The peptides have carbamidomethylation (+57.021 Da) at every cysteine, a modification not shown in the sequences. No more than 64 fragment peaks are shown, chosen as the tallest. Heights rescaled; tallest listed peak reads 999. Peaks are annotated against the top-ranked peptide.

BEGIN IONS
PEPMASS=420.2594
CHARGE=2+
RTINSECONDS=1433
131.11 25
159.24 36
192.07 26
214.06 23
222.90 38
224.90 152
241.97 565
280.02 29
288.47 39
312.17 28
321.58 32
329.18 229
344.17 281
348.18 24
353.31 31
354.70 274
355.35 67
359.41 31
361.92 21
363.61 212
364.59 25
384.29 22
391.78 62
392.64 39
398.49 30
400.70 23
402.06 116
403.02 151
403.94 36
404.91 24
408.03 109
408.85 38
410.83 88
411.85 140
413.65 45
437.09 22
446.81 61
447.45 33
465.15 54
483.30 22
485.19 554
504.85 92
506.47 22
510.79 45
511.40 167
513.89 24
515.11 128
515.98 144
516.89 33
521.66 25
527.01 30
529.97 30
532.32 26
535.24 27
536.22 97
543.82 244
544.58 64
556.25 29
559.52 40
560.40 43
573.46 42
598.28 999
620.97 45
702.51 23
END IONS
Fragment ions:
y3+	329.18
y5+	485.19
y6+	598.28
y7++	363.61
b2+	241.97
b5+	511.40
b2-NH3+	224.90
Assignment: LQIGVPGR, probability 0.99
Modifications: none
Precursor mass error: +2.1 ppm
Share of listed intensity explained: 46%
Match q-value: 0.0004
Protein's organism: Trichococcus patagoniensis
Precursor neutral mass: 838.504 Da

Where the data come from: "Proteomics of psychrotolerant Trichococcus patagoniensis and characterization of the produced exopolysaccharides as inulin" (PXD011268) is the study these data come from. The sample is from Trichococcus patagoniensis. Experimental condition: strain: DSM 18806T; material: cells; treatment: growth at 30 °C; extract: French press lysate, in-gel tryptic digest; fraction: gel slice a. Protein cleavage by trypsin. The mass spectrometer used was LTQ Orbitrap, with CID as the fragmentation method. Fragment m/z values are accurate only to about 0.5.